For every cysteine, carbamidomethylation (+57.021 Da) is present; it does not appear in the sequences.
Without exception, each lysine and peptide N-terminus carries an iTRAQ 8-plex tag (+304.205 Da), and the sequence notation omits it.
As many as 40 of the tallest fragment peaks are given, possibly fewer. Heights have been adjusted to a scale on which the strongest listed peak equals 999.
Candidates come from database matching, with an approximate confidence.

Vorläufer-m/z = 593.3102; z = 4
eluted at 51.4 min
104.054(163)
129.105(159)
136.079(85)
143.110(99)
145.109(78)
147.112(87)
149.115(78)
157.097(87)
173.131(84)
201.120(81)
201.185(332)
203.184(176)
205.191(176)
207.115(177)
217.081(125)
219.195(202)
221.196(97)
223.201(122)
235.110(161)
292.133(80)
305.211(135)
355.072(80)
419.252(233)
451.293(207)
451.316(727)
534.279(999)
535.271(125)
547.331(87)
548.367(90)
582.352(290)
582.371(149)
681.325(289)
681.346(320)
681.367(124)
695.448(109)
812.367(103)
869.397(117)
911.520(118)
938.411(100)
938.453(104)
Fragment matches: 104.054 [imm(M)] | 157.097 [internal GV] | 201.120 [internal SL] | 217.081 [internal SE] | 305.211 [cleaved tag] | 419.252 [b1] | 451.316 [y1] | 534.279 [b2] | 582.352 [y2] | 681.346 [b3] | 695.448 [y3] | 869.397 [b5] | 911.520 [y5] | 938.411 [b6-18]
Suggested sequence: NDFMGSLSFGVSELMK
Confidence: 99%
Chemical formula: C91[13C]14H168N24[15N]2O31S2
Monoisotopic mass: 2369.2221 Da
Precursor error: -4.4 ppm
Cleavages seen: 8 of 15
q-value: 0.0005
Observed mass: 2369.212 Da

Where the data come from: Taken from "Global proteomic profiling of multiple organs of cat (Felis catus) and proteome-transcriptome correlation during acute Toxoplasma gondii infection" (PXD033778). The analysed material came from Felis catus. Sample details: time: 7 days post-infection. Proteins were digested with trypsin. Source instrument: TripleTOF 5600.